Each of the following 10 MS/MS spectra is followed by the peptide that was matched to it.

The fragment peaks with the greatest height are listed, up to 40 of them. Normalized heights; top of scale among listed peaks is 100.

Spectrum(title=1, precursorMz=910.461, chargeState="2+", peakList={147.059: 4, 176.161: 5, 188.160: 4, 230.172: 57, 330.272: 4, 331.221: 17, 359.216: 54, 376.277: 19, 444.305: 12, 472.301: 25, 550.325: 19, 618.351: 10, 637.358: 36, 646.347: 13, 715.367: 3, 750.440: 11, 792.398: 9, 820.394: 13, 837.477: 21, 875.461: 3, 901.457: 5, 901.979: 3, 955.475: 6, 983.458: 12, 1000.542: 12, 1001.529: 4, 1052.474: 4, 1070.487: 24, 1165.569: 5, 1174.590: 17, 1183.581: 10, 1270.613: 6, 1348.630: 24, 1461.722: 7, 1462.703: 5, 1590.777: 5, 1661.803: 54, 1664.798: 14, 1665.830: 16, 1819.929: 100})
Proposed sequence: (+229.16)-EIC(+71.04)C(+71.04)YSISC(+71.04)K(+229.16) 99%
Modified residues: a TMT 6/10/11-plex tag on the N-terminus, propionamide on C3, propionamide on C4, propionamide on C9 and a TMT 6/10/11-plex tag on K10 | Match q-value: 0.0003
Annotated peaks: 230.17 intact tag, 331.22 a(1), 359.22 b(1), 376.28 y(1), 444.31 a(2), 472.30 b(2), 550.33 y(2), 618.35 a(3), 637.36 y(3), 646.35 b(3), 750.44 y(4), 792.40 a(4), 820.39 b(4), 837.48 y(5), 901.46 prec-H2O²⁺, 983.46 b(5), 1000.54 y(6), 1052.47 b(6)-H2O, 1070.49 b(6), 1165.57 b(7)-H2O, 1174.59 y(7), 1183.58 b(7), 1270.61 b(8), 1348.63 y(8), 1461.72 y(9), 1819.93 prec

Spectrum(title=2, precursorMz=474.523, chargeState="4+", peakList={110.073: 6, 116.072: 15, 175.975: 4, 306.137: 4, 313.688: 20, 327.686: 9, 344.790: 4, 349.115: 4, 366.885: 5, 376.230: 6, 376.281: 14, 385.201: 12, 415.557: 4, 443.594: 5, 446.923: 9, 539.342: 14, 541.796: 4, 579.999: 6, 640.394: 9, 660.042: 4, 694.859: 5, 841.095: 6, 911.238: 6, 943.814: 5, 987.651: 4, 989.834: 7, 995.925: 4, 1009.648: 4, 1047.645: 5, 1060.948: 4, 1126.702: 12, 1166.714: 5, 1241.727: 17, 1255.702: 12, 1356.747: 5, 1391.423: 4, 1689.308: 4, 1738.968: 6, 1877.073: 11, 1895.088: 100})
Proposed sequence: (+229.16)-LC(+71.04)HDK(+229.16)ETYK(+229.16) 99%
Modified residues: a TMT 6/10/11-plex tag on the N-terminus, propionamide on C2, a TMT 6/10/11-plex tag on K5 and a TMT 6/10/11-plex tag on K9 | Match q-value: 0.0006 | Source protein: Integral membrane protein 2B (Itm2b, O89051)
Annotated peaks: 110.07 imm H, 327.69 b(3)²⁺, 376.23 b(5)³⁺, 376.28 y(1), 385.20 b(4)²⁺, 539.34 y(2), 640.39 y(3), 1126.70 y(5), 1241.73 y(6), 1255.70 b(6), 1356.75 b(7), 1895.09 prec

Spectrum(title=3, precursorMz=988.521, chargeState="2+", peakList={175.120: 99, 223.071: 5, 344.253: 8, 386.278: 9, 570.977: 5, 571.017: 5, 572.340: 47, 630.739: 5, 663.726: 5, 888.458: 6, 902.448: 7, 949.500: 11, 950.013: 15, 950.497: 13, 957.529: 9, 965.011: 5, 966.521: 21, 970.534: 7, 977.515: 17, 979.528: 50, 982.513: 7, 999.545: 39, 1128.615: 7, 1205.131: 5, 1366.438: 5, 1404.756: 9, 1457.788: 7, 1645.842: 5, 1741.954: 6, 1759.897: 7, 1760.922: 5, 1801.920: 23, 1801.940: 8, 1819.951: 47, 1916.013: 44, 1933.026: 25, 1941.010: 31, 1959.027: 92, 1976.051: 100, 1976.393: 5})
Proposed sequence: (+229.16)-RADQLADESLESTRR 90%
Modified residues: a TMT 6/10/11-plex tag on the N-terminus | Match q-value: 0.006 | Source protein: Synaptosomal-associated protein 25 (Snap25, P60879)
Annotated peaks: 175.12 y(1), 386.28 b(1), 572.34 b(3), 977.52 y(8), 979.53 prec-H2O²⁺, 982.51 b(7)-NH3, 999.55 b(7), 1128.62 b(8), 1645.84 b(13), 1801.92 b(14), 1976.05 prec

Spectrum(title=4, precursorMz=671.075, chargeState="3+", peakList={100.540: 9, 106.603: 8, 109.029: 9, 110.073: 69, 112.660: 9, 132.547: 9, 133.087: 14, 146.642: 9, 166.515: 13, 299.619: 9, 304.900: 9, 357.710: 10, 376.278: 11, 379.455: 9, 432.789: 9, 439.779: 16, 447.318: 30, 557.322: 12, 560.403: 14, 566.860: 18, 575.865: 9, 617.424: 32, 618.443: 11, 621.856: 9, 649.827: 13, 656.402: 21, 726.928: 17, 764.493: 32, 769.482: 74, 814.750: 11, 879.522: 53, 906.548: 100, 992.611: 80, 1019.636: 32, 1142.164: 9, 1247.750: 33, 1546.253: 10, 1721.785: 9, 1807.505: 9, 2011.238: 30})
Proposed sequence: (+229.16)-AQQVIHIIDFGLAK(+229.16) 99%
Modified residues: a TMT 6/10/11-plex tag on the N-terminus and a TMT 6/10/11-plex tag on K14 | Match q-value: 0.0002 | Source protein: Casein kinase I isoform gamma-3 (Csnk1g3, Q8C4X2)
Annotated peaks: 110.07 imm H, 376.28 y(1), 447.32 y(2), 557.32 b(3), 560.40 y(3), 566.86 b(8)²⁺, 617.42 y(4), 656.40 b(4), 764.49 y(5), 769.48 b(5), 879.52 y(6), 906.55 b(6), 992.61 y(7), 1019.64 b(7), 1247.75 b(9), 2011.24 prec

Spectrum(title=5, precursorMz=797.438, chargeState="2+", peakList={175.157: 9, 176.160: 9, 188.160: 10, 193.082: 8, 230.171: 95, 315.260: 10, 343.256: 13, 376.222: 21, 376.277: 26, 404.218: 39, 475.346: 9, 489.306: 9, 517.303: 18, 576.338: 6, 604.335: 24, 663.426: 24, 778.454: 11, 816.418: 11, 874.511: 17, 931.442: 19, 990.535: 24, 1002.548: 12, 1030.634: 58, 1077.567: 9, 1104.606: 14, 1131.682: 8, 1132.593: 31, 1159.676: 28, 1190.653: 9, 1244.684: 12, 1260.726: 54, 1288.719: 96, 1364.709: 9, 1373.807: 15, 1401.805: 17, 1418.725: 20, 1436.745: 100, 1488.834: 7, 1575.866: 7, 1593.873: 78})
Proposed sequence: (+229.16)-LNK(+229.16)TDEEISS 85%; anything else 15%
Modified residues: a TMT 6/10/11-plex tag on the N-terminus and a TMT 6/10/11-plex tag on K3 | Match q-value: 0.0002 | Source protein: Syntaxin-binding protein 1 (Stxbp1, O08599)
Annotated peaks: 193.08 y(2), 230.17 intact tag, 315.26 a(1), 343.26 b(1), 1030.63 b(5), 1131.68 a(6), 1159.68 b(6), 1260.73 a(7), 1288.72 b(7), 1373.81 a(8), 1401.81 b(8), 1488.83 b(9), 1593.87 prec
Likely also present: (+229.16)-C(+71.04)LSPDDSTVK(+229.16) (2+, m/z 797.43): 376.28 y(1), 475.35 y(2), 517.30 b(2), 604.34 b(3), 663.43 y(4), 778.45 y(5), 816.42 b(5), 931.44 b(6), 990.54 y(7), 1077.57 y(8), 1190.65 y(9)

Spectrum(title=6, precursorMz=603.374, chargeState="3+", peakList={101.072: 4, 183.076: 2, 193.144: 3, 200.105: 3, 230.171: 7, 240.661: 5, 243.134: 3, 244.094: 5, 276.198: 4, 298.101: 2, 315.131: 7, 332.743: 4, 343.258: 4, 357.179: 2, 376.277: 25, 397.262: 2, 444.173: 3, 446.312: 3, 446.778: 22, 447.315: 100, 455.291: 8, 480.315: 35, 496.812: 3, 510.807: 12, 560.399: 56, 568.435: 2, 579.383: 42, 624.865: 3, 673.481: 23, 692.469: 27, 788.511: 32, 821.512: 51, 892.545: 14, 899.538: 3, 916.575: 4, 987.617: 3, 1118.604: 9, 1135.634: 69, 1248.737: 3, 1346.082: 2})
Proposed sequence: (+229.16)-IHVLEAQDLIAK(+229.16) 99%
Modified residues: a TMT 6/10/11-plex tag on the N-terminus and a TMT 6/10/11-plex tag on K12 | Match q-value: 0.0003 | Source protein: Extended synaptotagmin-1 (Esyt1, Q3U7R1)
Annotated peaks: 101.07 imm Q, 200.11 AQ internal, 230.17 intact tag, 240.66 b(2)²⁺, 243.13 LE internal, 244.09 QD internal, 315.13 AQD internal, 343.26 b(1), 357.18 QDL internal, 376.28 y(1), 444.17 EAQD internal, 446.78 b(6)²⁺, 447.32 y(2), 480.32 b(2), 510.81 b(7)²⁺, 560.40 y(3), 579.38 b(3), 624.87 b(9)²⁺, 673.48 y(4), 692.47 b(4), 788.51 y(5), 821.51 b(5), 892.55 b(6), 899.54 y(6)-NH3, 916.58 y(6), 987.62 y(7), 1118.60 b(8)-NH3, 1135.63 b(8)

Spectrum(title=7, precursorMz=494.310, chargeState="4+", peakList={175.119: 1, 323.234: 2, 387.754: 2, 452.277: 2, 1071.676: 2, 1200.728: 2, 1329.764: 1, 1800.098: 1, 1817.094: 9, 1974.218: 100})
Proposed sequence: (+229.16)-IK(+229.16)ELEEELK(+229.16)R 90%
Modified residues: a TMT 6/10/11-plex tag on the N-terminus, a TMT 6/10/11-plex tag on K2 and a TMT 6/10/11-plex tag on K9 | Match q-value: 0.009 | Source protein: C-Jun-amino-terminal kinase-interacting protein 3 (Mapk8ip3, Q9ESN9)
Annotated peaks: 175.12 y(1), 323.23 y(3)²⁺, 387.75 y(4)²⁺, 452.28 y(5)²⁺, 1071.68 b(5), 1200.73 b(6), 1329.76 b(7), 1800.10 b(9), 1974.22 prec

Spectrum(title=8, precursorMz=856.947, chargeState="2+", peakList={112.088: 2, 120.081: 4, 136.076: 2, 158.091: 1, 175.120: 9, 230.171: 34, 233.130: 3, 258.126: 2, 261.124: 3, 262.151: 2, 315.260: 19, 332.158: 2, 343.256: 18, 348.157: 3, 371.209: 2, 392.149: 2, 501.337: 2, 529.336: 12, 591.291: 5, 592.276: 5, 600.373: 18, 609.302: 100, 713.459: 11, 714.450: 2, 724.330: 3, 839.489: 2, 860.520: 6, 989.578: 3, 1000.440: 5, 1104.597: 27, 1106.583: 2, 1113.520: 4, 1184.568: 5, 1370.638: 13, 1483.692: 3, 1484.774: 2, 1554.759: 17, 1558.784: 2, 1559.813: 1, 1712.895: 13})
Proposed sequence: (+229.16)-IWALFEDPYSSR 99%
Modified residues: a TMT 6/10/11-plex tag on the N-terminus | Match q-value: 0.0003 | Source protein: Voltage-gated potassium channel KCNC1 (Kcnc1, P15388)
Annotated peaks: 112.09 imm R-NH3, 120.08 imm F, 136.08 imm Y, 158.09 y(1)-NH3, 175.12 y(1), 230.17 intact tag, 233.13 PY-CO internal, 258.13 WA internal, 261.12 PY internal, 262.15 y(2), 315.26 a(1), 332.16 y(3)-NH3, 343.26 b(1), 348.16 PYS internal, 371.21 WAL internal, 392.15 FED internal, 501.34 a(2), 529.34 b(2), 591.29 y(5)-H2O, 592.28 y(5)-NH3, 600.37 b(3), 609.30 y(5), 713.46 b(4), 724.33 y(6), 860.52 b(5), 989.58 b(6), 1000.44 y(8), 1104.60 b(7), 1113.52 y(9), 1184.57 y(10), 1370.64 y(11), 1712.90 prec

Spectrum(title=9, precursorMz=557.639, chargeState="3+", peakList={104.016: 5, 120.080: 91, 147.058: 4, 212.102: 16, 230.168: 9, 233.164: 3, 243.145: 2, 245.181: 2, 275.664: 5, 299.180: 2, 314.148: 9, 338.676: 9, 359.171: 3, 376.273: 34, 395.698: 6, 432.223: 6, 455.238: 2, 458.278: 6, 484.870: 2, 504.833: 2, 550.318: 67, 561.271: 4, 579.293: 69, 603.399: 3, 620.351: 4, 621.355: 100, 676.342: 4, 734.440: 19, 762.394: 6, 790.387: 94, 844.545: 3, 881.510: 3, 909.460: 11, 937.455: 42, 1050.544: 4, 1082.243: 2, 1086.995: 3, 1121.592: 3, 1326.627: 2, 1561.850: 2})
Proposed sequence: (+229.16)-DSFPNFLAC(+71.04)K(+229.16) 99%
Modified residues: a TMT 6/10/11-plex tag on the N-terminus, propionamide on C9 and a TMT 6/10/11-plex tag on K10 | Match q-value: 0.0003 | Source protein: NADH dehydrogenase [ubiquinone] 1 beta subcomplex subunit 7 (Ndufb7, Q9CR61)
Annotated peaks: 120.08 imm F, 212.10 PN internal, 230.17 intact tag, 275.66 y(2)²⁺, 359.17 FPN internal, 376.27 y(1), 432.22 b(2), 550.32 y(2), 579.29 b(3), 620.35 y(8)²⁺, 621.36 y(3), 676.34 b(4), 734.44 y(4), 762.39 a(5), 790.39 b(5), 881.51 y(5), 909.46 a(6), 937.46 b(6), 1050.54 b(7), 1121.59 b(8)

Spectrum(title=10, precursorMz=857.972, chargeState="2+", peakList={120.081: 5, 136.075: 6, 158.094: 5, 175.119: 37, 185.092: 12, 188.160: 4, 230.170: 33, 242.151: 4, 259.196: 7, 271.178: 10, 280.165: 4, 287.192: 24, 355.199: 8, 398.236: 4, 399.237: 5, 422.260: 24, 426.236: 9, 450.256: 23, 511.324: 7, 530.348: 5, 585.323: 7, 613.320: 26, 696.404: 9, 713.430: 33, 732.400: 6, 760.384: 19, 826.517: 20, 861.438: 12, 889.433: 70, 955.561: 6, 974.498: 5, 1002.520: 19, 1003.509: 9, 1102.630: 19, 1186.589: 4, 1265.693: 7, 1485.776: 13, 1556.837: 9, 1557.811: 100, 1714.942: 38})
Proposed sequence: (+229.16)-GYYFEIPSIGAIR 99%
Modified residues: a TMT 6/10/11-plex tag on the N-terminus | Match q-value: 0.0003 | Source protein: Voltage-dependent calcium channel subunit alpha-2/delta-2 (Cacna2d2, Q6PHS9)
Annotated peaks: 120.08 imm F, 136.08 imm Y, 158.09 y(1)-NH3, 175.12 y(1), 185.09 PS internal, 230.17 intact tag, 242.15 IGA internal, 259.20 a(1), 271.18 y(2)-NH3, 287.19 b(1), 355.20 PSIG internal, 399.24 y(4)-NH3, 422.26 a(2), 426.24 PSIGA internal, 450.26 b(2), 585.32 a(3), 613.32 b(3), 696.40 y(7)-NH3, 713.43 y(7), 760.38 b(4), 826.52 y(8), 861.44 a(5), 889.43 b(5), 955.56 y(9), 1002.52 b(6), 1102.63 y(10), 1265.69 y(11), 1714.94 prec

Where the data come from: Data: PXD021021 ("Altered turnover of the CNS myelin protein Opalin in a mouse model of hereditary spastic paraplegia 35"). Derived from Mus musculus. Enzymatic digestion was performed using trypsin. MS/MS acquired on LTQ Orbitrap Velos. Where isotope peaks gave a fragment's charge, it was converted to its singly charged m/z.